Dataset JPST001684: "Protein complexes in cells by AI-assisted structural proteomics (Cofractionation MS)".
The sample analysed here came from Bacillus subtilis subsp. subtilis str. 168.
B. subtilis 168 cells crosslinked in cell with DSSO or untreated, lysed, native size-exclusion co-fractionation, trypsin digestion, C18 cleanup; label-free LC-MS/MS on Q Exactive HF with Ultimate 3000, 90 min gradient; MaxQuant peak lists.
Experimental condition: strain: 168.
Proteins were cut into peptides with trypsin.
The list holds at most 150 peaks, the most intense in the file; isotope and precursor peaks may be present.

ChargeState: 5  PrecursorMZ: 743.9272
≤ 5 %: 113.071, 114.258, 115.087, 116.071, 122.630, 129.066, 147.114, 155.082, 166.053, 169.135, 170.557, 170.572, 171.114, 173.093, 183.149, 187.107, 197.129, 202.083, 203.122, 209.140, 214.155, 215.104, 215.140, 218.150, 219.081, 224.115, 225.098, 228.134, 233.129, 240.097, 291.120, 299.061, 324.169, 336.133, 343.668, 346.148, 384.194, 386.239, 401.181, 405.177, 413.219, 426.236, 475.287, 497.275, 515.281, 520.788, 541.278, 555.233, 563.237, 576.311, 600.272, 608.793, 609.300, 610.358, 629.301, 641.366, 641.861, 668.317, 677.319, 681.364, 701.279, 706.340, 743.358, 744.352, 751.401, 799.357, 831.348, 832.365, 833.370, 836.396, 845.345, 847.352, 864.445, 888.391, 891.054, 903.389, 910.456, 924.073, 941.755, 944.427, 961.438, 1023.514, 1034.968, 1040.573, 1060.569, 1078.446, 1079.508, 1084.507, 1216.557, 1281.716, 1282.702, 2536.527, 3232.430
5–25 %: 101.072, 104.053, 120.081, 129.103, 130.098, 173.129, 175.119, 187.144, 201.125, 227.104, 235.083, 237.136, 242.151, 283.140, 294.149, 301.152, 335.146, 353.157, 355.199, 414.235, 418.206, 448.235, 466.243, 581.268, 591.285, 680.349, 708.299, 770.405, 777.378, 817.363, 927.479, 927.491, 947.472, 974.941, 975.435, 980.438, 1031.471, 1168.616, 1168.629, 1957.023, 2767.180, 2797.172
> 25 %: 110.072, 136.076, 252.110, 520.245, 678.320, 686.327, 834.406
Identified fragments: 101.072 Q immonium | 104.053 M immonium | 110.072 H immonium | 120.081 F immonium | 136.076 Y immonium | 175.119 y1 | 187.107 internal VS | 187.144 internal TI-CO | 197.129 internal TI-H2O | 202.083 internal SN | 209.140 internal HV-CO | 215.104 internal VD | 215.140 internal TI | 224.115 a2 | 225.098 internal SH | 235.083 b2-NH3 | 237.136 internal HV | 252.110 b2 | 283.140 internal VSN-H2O | 301.152 internal VSN | 324.169 internal SHV | 335.146 b3-H2O | 336.133 b3-NH3 | 343.668 b6²⁺ | 353.157 b3 | 401.181 y3-NH3 | 405.177 internal FEQ | 418.206 y3 | 448.235 b4-H2O | 466.243 b4 | 581.268 y4 | 600.272 y10-NH3²⁺ | 608.793 y10²⁺ | 609.300 y10²⁺ iso1 | 629.301 b5 | 668.317 b6-H2O | 677.319 y11²⁺ | 678.320 y5 | 686.327 b6 | 799.357 b7-H2O | 817.363 b7 | 941.755 b23³⁺ | 980.438 y8 | 1031.471 b9 | 1079.508 y9 | 1216.557 y10 | 3232.430 y26-H2O
Interpretation: NHTIYGMVDM[+15.9949]M[+15.9949]SHVFEQYFHHVSNTPYQDR (prob. 98%)
Mods: oxidation on M10 and oxidation on M11
Theoretical neutral mass: 3714.6079 Da
Explained intensity: 54%
Bonds covered: 16 of 29
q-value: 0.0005
From protein: Probable NADH-dependent butanol dehydrogenase 1 (yugJ, O05239)
Precursor neutral mass: 3714.600 Da